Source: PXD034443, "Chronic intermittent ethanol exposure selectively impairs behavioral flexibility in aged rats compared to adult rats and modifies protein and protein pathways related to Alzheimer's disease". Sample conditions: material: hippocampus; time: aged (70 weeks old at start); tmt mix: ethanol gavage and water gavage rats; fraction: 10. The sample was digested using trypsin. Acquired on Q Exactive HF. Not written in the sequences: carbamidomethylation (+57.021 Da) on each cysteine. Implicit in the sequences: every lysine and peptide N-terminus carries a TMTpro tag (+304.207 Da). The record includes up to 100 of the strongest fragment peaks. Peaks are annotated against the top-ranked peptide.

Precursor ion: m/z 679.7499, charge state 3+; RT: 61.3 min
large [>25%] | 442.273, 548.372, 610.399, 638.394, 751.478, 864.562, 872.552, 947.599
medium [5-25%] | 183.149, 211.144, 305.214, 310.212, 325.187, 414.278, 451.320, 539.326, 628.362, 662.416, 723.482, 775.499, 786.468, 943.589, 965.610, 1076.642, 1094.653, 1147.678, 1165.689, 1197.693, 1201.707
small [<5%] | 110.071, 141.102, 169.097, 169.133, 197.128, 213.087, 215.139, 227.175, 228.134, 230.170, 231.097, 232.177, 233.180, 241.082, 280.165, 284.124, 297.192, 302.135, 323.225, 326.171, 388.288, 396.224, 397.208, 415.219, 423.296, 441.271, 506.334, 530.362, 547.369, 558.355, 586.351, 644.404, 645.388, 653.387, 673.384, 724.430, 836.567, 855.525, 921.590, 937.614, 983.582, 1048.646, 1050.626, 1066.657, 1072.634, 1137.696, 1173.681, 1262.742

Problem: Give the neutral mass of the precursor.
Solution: (m/z − 1.00728) × 3 = 2036.228 Da.

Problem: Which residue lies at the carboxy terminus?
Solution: K, that is, lysine.

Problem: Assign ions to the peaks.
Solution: y1 +K = 451.32, y2 +P = 548.37, y3 +N = 662.42, y4 +L = 775.50, y5 +P = 872.55, y6 +A = 943.59, y7 +E = 1072.63, y8 +T = 1173.68, b1 +H = 442.27, b2 +P = 539.33, b3 +V = 638.39, b4 +L = 751.48, b5 +L = 864.56, b6 +T = 965.61, b7 +E = 1094.65, b8 +A = 1165.69, b9 +P = 1262.74, y2-H2O = 530.36, y3-H2O = 644.40, y3-NH3 = 645.39, y5-NH3 = 855.53, b6-H2O = 947.60, b7-H2O = 1076.64, b8-H2O = 1147.68, a1 = 414.28, a3 = 610.40, a4 = 723.48, a5 = 836.57, a6 = 937.61, a7 = 1066.66, a8 = 1137.70, AP-CO internal = 141.10, AP internal = 169.10, PV-CO internal = 169.13, PL-CO internal = 183.15, PV internal = 197.13, PL internal = 211.14, TE-H2O internal = 213.09, LT internal = 215.14, LL internal = 227.18, LN internal = 228.13, TE internal = 231.10, TEA-H2O internal = 284.12, TEA internal = 302.14, PVL internal = 310.21, PLN internal = 325.19, APLN internal = 396.22, LTEA internal = 415.22, PVLL internal = 423.30, PVLLTE internal = 653.39, imm H = 110.07, intact tag = 305.21

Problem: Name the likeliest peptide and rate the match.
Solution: HPVLLTEAPLNPK
Confidence: confident
Alternative assignments: nothing close

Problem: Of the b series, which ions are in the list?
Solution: b1, b2, b3, b4, b5, b6, b7, b8 and b9.

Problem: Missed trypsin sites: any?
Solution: No missed sites.